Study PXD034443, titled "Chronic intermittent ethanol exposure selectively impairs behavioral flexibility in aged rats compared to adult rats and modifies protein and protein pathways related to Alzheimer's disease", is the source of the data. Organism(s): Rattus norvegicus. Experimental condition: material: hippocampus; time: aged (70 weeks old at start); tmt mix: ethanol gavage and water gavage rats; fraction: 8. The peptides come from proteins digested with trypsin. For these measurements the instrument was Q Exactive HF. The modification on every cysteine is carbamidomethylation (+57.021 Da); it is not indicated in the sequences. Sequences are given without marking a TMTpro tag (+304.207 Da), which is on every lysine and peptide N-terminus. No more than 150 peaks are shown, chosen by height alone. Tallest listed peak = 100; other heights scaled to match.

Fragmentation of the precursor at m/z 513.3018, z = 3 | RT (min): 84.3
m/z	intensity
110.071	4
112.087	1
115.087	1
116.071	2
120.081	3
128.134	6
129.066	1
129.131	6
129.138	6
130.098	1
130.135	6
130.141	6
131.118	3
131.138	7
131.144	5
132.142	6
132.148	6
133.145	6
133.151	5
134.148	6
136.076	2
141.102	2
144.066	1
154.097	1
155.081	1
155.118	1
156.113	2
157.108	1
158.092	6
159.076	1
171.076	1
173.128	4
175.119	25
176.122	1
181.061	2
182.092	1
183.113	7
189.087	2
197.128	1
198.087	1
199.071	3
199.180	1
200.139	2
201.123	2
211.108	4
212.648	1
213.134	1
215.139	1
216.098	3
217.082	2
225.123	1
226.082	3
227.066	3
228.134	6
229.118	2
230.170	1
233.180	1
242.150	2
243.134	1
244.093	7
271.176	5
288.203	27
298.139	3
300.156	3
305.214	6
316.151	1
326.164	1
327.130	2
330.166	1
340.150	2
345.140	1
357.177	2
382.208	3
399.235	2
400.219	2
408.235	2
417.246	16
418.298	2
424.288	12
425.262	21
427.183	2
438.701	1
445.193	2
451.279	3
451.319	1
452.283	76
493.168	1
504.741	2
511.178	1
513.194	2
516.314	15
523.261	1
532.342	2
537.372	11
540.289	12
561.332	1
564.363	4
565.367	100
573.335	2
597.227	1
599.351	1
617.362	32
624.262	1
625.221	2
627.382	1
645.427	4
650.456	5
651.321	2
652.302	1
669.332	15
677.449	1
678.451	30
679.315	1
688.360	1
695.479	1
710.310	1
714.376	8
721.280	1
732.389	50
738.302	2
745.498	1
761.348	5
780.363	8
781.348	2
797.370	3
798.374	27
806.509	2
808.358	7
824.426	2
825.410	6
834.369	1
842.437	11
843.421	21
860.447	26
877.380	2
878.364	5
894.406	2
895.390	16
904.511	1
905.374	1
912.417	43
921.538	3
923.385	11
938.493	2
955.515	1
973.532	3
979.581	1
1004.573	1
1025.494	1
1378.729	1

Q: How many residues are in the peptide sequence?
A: 10 residues.

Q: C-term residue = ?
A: R, arginine.

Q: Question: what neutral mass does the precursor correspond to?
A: 1536.884 Da, i.e. (m/z − 1.00728) × 3.

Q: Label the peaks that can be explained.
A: 565.367 b2, 452.283 b1, 732.389 y6, 617.362 y5, 678.451 b3, 288.203 y2, 860.447 y7, 175.119 y1, 843.421 y7-NH3, 417.246 y3, 516.314 y4, 424.288 a1, 537.372 a2, 842.437 y7-H2O, 714.376 y6-H2O, 244.093 int QD, 131.138 tag reporter, 183.113 int TV-H2O, 132.142 tag reporter, 133.145 tag reporter, 128.134 tag reporter, 132.148 tag reporter, 129.131 tag reporter, 158.092 y1-NH3, 130.135 tag reporter, 130.141 tag reporter, 134.148 tag reporter, 305.214 whole tag, 129.138 tag reporter, 131.144 tag reporter, 271.176 y2-NH3, 650.456 a3, 133.151 tag reporter, 173.128 int TV-CO, 211.108 int VE-H2O, 120.081 immonium F, 216.098 int QD-CO, 921.538 b5, 298.139 int DTV-H2O, 973.532 y8, 199.071 int DT-H2O, 201.123 int TV, 242.150 int LQ, 229.118 int VE, 357.177 int LQD, 217.082 int DT, 806.509 b4, 399.235 y3-H2O, 400.219 y3-NH3, 445.193 int DTVE, 189.087 int DT-CO, 327.130 int QDT-H2O, 599.351 y5-H2O, 215.139 int EL-CO, 112.087 immonium R-NH3, 330.166 int TVE, 225.123 int EL-H2O, 316.151 int DTV, 345.140 int QDT, 955.515 y8-H2O, 157.108 y1-H2O, 176.122 y1 M+1, 1004.573 b6-H2O, 243.134 int EL, 904.511 b5-NH3

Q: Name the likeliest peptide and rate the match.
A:
#1 FLLQDTVELR	0.99